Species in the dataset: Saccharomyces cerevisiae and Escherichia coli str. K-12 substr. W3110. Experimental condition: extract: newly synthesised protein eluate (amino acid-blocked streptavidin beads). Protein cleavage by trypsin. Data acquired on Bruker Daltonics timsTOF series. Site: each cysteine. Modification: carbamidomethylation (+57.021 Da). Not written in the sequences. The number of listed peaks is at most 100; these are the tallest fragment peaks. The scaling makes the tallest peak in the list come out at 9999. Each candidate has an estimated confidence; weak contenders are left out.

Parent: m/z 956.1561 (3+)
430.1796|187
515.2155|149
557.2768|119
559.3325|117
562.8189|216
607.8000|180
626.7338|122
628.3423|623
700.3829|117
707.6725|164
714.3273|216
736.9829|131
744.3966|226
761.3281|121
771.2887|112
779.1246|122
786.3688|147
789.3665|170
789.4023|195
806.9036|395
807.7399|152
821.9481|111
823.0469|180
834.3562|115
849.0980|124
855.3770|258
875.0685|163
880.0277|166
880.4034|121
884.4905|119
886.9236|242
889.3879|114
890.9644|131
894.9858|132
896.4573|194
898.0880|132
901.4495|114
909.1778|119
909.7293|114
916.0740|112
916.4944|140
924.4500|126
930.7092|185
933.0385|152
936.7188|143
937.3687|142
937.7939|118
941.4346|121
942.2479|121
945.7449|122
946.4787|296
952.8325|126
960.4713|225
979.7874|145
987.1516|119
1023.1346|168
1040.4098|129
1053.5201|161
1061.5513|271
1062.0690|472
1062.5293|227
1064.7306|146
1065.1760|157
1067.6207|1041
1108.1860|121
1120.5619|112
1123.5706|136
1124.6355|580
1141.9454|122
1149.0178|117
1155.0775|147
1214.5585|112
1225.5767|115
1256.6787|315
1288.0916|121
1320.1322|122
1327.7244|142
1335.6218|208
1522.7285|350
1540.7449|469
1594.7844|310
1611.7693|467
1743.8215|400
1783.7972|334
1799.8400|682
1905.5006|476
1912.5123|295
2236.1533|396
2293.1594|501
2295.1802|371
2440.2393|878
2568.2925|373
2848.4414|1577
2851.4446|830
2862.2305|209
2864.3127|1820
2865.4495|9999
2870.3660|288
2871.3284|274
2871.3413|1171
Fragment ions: y10 = 1067.62; y23 = 2440.24; b17 = 1799.84; y12 2+ = 628.34; y11 = 1124.64; y22 = 2293.16; b14 = 1540.74; b15 = 1611.77; y21 = 2236.15; y24 = 2568.29; b14-H2O = 1522.73; y20 2+ = 1061.55; y7 = 744.40; y11 2+ = 562.82; b13 2+ = 714.33; b20-NH3 2+ = 1053.52; int ERND = 515.22
Matches:
* QAVQFGNPAERNDIAMGPLINAAALER (confidence 90%)
Mods: none; Chemical formula: C123H200N38O39S; Theoretical neutral mass: 2865.4556 Da; Matched intensity: 21%; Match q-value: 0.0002; From protein: Lactaldehyde dehydrogenase (aldA, P25553); Measured neutral mass: 2865.446 Da; Termini: one end was not made by the enzyme; Order not fixed by the main ion series: Q1-V3, P8-D13, P18-I20, N21-R27